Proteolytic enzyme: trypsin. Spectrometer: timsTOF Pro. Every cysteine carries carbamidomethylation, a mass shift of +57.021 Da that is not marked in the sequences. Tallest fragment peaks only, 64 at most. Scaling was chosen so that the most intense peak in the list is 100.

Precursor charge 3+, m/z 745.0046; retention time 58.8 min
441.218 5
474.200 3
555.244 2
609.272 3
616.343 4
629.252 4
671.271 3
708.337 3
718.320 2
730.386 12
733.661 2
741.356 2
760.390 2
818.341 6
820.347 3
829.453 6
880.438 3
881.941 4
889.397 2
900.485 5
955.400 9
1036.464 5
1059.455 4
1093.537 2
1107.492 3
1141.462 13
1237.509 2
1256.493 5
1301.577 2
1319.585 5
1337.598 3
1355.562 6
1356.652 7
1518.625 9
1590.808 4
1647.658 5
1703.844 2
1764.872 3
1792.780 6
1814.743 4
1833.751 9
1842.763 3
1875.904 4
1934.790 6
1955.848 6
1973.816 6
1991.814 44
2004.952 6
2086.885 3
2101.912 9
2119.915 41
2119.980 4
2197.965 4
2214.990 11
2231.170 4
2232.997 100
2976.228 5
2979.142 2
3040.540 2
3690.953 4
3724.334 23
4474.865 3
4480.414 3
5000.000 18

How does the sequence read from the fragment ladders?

A precursor at m/z 745.0046 with charge 3+ means a neutral mass of 2231.992 Da.

y series | from C-terminus | start H2O + H+ (19.018):
y? 441.218: +422.200 = a stretch of undetermined residues
y? 671.271: +230.053 = a gap consistent with D + D
y? 818.341: +147.070 = F
y? 955.400: +137.059 = H
y? 1141.462: +186.062 = a gap, perhaps W, or A + D, or E + G
y? 1256.493: +115.031 = D
y? 1355.562: +99.069 = V
y? 1518.625: +163.063 = Y
y? 1647.658: +129.033 = E
y? 1833.751: +186.093 = W
y? 1934.790: +101.039 = T
y? 1991.814: +57.024 = G
y? 2119.915: +128.101 = K
Delta mass, final y ion to intact peptide (MH+): 113.08 = L/I

In the b series, reading runs from the N-terminus and begins at a proton (1.007):
b? 1792.780: +1791.773 = a stretch of undetermined residues
b? 1955.848: +163.068 = Y
b? 2086.885: +131.037 = M
Whole peptide (MH+, less water) minus the last b ion: 128.10 = K

Partial sequence: LKGTWEYVD{186.062}HF{230.053}YMK. Mass does not tell L from I, so L stands for either.

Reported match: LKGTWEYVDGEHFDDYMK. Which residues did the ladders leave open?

186.062 = GE (calculated 186.064)
230.053 = DD (calculated 230.054)
Whole peptide: calculated 2231.983 Da, measured 2231.992.

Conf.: 99%
Peak assignments:
m/z 2232.997: p
m/z 1991.814: y16
m/z 2119.915: y17
m/z 1141.462: y9
m/z 1833.751: y14
m/z 955.400: y7
m/z 1518.625: y12
m/z 2101.912: y17-H2O
m/z 818.341: y6
m/z 1934.790: y15
m/z 1792.780: b15
m/z 1973.816: y16-H2O
m/z 1355.562: y11
m/z 1955.848: b16
m/z 1647.658: y13
m/z 1256.493: y10
m/z 441.218: y3
m/z 708.337: b12++
m/z 474.200: int GTWE
m/z 671.271: y5
m/z 2086.885: b17
Looks chimeric with: LDENGNAYWLELRPSENGR, 3+, precursor 745.03. Ions: y13 1590.808, y16 1875.904, y17 2004.952, y18 2119.980